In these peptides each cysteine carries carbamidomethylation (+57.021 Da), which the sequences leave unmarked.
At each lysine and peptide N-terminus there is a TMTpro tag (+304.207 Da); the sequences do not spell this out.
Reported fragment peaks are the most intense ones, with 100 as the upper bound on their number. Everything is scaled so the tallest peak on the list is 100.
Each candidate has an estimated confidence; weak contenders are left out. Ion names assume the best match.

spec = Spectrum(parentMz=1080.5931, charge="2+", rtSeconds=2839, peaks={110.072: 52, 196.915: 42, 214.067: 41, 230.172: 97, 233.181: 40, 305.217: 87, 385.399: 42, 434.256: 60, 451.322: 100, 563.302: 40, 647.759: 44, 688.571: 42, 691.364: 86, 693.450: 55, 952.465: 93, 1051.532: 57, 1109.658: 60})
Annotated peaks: 451.322 -> y1 +K; 693.450 -> y3 +LE; 1109.658 -> y7; 434.256 -> b1 +E; 563.302 -> b2 +E; 691.364 -> b3 +Q; 952.465 -> b5 +FN; 1051.532 -> b6 +V; 305.217 -> cleaved tag
Call: EEQFNVLSSELEK
Assignment confidence: 0.99
Other candidates: nothing close
Mods: only the fixed ones
Calculated monoisotopic mass: 2159.1607 Da
Explained intensity: 61%
Bonds covered: 7 of 12
Protein: CAP-Gly domain-containing linker protein 1 (Clip1, Q922J3)
Position in protein: 838-850
Taxon: Mus musculus
Neutral mass: 2159.172 Da

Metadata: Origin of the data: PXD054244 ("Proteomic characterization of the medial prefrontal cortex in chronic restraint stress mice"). Species sampled: Mus musculus. Recorded for this sample: material: medial prefrontal cortex. The protein sample was treated with trypsin for digestion. Run on Orbitrap Fusion Lumos.